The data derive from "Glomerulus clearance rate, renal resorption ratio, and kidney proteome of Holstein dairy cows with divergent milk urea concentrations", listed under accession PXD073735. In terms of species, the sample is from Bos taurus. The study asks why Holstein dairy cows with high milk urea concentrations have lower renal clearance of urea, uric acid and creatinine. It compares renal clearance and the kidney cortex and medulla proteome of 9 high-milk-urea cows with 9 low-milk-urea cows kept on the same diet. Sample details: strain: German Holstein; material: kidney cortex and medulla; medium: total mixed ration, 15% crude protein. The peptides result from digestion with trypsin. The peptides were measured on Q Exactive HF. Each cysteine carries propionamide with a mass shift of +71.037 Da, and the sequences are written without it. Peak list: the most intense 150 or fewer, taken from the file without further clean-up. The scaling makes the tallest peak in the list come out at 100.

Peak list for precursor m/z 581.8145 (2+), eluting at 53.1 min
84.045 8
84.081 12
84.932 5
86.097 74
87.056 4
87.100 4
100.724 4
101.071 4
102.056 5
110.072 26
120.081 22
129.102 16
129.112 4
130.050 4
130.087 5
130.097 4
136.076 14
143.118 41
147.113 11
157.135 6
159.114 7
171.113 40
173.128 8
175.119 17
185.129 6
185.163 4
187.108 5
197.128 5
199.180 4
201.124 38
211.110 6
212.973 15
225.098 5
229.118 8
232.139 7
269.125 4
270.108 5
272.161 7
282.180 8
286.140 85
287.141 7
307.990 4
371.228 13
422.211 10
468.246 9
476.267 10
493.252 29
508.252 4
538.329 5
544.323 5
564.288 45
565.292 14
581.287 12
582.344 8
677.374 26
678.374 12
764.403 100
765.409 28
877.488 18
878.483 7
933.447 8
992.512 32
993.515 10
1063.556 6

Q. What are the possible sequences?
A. VADISLAAW[Trp->Kynurenin]GR
Probability correct: 0.90

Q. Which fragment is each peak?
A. 175.119 = y1 | 232.139 = y2 | 422.211 = y3 | 493.252 = y4 | 564.288 = y5 | 677.374 = y6 | 764.403 = y7 | 877.488 = y8 | 992.512 = y9 | 1063.556 = y10 | 171.113 = b2 | 286.140 = b3 | 468.246 = b5-H2O | 143.118 = a2 | 157.135 = int. LA-CO | 173.128 = int. IS-CO | 185.129 = int. LA | 201.124 = int. IS | 229.118 = int. DI | 272.161 = int. SLA | 86.097 = L/I immonium | 129.112 = R immonium | 87.100 = L/I immonium iso1 | 287.141 = b3 iso1 | 565.292 = y5 iso1 | 678.374 = y6 iso1 | 765.409 = y7 iso1 | 993.515 = y9 iso1

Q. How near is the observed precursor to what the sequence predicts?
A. The calculated m/z comes out at 581.8144, for an error of +0.2 ppm.